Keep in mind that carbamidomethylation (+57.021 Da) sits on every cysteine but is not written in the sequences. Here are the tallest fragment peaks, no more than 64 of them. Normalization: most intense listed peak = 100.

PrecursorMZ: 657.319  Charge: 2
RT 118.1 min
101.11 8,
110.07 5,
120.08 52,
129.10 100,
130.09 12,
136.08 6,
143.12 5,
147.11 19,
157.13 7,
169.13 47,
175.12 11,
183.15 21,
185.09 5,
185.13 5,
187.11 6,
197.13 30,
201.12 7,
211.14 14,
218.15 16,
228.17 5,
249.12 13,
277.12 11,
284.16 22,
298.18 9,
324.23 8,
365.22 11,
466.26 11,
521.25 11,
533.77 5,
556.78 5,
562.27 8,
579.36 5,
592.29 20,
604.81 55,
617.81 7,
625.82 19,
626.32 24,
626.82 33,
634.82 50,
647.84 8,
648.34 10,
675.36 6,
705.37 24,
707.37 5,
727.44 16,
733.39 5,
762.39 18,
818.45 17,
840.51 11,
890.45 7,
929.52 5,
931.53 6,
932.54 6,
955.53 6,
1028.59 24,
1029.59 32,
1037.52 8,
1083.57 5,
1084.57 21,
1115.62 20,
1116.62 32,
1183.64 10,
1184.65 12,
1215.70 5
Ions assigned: y1 +R 175.12; y4 +LNC 562.27; y5 +L 675.36; y6 +S 762.39; y7 +Q 890.45; y8 +F 1037.52; b2 +FE 277.12; a2 249.12; Imm-F 120.08
Proposed sequence: FEFQSLLNCR (90%)
Modified residues: only the fixed ones
Chemical formula: C58H88N16O17S
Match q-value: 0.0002
Stretches of unproven order: F1-E2, L7-C9

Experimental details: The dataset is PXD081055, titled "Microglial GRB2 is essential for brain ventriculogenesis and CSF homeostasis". Sample species: Mus musculus. The proteins underwent trypsin digestion. Fragmentation: HCD; instrument: Q Exactive Plus.